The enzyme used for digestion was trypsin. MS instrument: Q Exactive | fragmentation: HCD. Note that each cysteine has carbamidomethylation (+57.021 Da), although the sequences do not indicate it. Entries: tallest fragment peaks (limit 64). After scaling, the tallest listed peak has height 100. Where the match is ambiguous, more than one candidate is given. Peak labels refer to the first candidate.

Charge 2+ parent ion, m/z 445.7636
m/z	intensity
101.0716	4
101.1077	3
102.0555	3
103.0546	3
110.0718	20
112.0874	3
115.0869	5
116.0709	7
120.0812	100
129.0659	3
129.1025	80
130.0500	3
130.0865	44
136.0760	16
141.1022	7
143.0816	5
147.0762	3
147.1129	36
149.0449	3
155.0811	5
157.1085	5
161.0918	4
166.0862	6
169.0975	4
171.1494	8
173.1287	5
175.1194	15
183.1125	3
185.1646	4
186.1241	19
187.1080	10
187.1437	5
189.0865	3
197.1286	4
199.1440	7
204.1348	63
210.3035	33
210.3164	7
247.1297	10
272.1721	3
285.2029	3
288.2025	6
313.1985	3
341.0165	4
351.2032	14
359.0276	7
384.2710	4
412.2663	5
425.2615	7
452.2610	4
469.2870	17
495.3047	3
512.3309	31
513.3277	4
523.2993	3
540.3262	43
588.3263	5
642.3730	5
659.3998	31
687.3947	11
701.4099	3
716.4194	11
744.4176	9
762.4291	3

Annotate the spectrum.
y1 +K at 147.11 | y2 +G at 204.13 | y3 +F at 351.20 | b3 +RGV at 313.20 | b4 +V at 412.27 | b5 +G at 469.29 | b6 +A at 540.33 | b7 +F at 687.39 | b8 +G at 744.42 | y1-18 at 129.10 | y1-17 at 130.09 | y2-18 at 186.12 | y2-17 at 187.11 | b5-17 at 452.26 | b6-17 at 523.30 | a3 at 285.20 | a4 at 384.27 | a6 at 512.33 | a7 at 659.40 | a8 at 716.42 | GA-28 internal at 101.07 | GA internal at 129.07 | VV-28 internal at 171.15 | VV internal at 199.14 | imm K at 101.11 | imm R-17 at 112.09 | imm F at 120.08

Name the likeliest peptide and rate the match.
RGVVGAFGK
Confidence: 99%

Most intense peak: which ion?
m/z 120.0812 = imm F; the immonium ion of phenylalanine.

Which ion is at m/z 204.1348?
At m/z 204.1348: y2, corresponding to the last 2 residues (GK), charge 1+.